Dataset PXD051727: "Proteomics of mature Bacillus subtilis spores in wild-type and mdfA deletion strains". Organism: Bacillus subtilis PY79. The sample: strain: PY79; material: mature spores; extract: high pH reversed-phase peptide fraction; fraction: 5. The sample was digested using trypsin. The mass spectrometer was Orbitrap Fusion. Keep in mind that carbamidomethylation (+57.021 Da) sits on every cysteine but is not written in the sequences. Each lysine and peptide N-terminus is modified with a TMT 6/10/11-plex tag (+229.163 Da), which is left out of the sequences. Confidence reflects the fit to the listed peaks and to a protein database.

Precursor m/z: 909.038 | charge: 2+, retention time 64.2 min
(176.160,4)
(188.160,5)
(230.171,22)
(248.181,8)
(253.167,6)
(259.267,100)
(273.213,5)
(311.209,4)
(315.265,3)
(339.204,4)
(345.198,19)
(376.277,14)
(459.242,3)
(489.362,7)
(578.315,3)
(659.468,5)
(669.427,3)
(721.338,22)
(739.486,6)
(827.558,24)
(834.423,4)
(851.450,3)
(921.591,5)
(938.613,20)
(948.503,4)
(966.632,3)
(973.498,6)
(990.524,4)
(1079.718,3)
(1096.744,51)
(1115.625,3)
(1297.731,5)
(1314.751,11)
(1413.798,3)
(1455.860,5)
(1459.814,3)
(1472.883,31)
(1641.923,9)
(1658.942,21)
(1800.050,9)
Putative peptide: N[Deamidated]NFDLRPAGIIK (confidence 0.99)
Elemental formula: C77[13C]8H139N19[15N]2O22
Calculated mass: 1816.0613 Da
Explained intensity: 49%
Bond coverage: 8 of 11
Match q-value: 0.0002
Measured neutral mass: 1816.061 Da
Peaks accounted for: 230.171 -> tag ion, 339.204 -> int PAGI, 345.198 -> b1+, 376.277 -> y1+, 459.242 -> b2+, 489.362 -> y2+, 578.315 -> a3+, 659.468 -> y4+, 721.338 -> b4+, 827.558 -> y6+, 834.423 -> b5+, 966.632 -> y7-NH3+, 973.498 -> b6-NH3+, 990.524 -> b6+, 1079.718 -> y8-NH3+, 1096.744 -> y8+, 1455.860 -> y11-NH3+, 1472.883 -> y11+